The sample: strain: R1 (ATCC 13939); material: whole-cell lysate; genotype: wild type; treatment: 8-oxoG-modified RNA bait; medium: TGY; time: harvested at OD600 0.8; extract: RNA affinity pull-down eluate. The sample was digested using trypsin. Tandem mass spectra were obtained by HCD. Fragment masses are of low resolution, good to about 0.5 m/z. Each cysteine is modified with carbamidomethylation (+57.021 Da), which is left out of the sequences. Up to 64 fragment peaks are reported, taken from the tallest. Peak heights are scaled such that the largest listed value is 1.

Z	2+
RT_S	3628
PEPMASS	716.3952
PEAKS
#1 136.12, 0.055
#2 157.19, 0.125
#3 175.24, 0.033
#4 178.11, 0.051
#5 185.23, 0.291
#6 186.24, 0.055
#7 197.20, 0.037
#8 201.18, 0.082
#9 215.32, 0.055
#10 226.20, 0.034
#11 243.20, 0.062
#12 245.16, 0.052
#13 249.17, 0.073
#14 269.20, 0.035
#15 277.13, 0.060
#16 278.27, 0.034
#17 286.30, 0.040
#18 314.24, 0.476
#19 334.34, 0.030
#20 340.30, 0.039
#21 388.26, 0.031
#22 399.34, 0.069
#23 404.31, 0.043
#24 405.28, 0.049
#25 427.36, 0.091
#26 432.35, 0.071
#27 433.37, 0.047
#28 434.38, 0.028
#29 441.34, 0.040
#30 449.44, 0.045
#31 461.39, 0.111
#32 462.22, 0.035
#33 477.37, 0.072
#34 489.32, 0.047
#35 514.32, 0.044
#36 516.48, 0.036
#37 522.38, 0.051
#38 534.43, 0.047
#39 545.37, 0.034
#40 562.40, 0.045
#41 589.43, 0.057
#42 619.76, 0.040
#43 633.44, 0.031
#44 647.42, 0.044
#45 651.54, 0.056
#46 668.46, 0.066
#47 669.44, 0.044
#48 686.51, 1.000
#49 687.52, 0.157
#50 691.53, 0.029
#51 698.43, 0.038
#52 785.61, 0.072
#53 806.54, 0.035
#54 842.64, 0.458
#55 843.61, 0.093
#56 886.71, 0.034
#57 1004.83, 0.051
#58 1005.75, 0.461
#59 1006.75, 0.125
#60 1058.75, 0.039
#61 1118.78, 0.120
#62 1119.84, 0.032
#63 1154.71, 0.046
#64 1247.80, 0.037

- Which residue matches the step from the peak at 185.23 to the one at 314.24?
  That is a gap of 129.01, so it matches glutamate (E) (residue mass 129.04).

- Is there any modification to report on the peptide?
  No modifications to list.

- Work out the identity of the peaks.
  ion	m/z
y4	404.31
y5 +G	461.39
y6 +Q	589.43
y7 +P	686.51
y8 +V	785.61
y9 +G	842.64
y10 +Y	1005.75
y11 +L	1118.78
y12 +E	1247.80
b2 +IA	185.23
b3 +E	314.24
b4 +L	427.36
b6 +YG	647.42
b8 +VP	843.61
y7-H2O	668.46
a2	157.19
a3	286.30
a4	399.34
a5	562.40
immonium Y	136.12
y5 M+1	462.22
y7 M+1	687.52
y10 M+1	1006.75
y11 M+1	1119.84

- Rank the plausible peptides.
  IAELYGVPQGGTVK
Certainty: 99%
Also possible: n/a